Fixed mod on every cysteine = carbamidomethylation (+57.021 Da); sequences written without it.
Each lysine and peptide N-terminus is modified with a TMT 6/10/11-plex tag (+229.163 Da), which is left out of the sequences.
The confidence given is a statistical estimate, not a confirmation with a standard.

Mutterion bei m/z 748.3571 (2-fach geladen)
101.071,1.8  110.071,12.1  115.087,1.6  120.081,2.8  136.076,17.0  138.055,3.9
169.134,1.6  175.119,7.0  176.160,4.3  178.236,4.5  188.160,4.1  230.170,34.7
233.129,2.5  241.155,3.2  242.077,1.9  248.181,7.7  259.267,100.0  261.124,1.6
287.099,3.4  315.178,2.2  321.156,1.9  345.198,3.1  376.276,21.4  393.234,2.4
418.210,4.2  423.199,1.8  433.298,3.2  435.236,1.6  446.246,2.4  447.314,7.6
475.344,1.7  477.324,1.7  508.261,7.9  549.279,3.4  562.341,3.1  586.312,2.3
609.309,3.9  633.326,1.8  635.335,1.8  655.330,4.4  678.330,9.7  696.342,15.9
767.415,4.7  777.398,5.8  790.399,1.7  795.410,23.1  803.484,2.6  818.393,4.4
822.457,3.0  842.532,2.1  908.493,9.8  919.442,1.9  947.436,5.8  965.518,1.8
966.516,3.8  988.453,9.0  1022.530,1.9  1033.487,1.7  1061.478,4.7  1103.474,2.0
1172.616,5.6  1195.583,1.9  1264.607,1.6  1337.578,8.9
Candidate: YDFYENPYR
Match probability: 99%
Molecular formula: C68[13C]4H95N14[15N]O20 | Explained intensity: 27% | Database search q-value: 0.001 | Source protein: Protein CotJA (cotJA, Q45536) | Protein positions: 65-73 | Protein's organism: Bacillus subtilis | Neutral mass: 1494.700 Da
Peak assignments:
Imm-F: 120.08
Imm-Y: 136.08
y1: 175.12
intact tag: 230.17
y2-NH3: 321.16
b1: 393.23
y3-NH3: 418.21
y3: 435.24
b2: 508.26
y4: 549.28
b3: 655.33
a4: 790.40
b4: 818.39
a5: 919.44
b5: 947.44
y7: 988.45
a6: 1033.49
b6: 1061.48
y8: 1103.47

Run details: This one is from Bacillus subtilis PY79. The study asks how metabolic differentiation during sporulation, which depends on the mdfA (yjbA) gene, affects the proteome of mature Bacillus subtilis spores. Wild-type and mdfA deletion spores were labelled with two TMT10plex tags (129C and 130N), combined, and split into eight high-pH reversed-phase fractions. Sample conditions: strain: PY79; material: mature spores; extract: high pH reversed-phase peptide fraction; fraction: 2. Proteins were proteolysed with trypsin. Acquisition instrument: Orbitrap Fusion.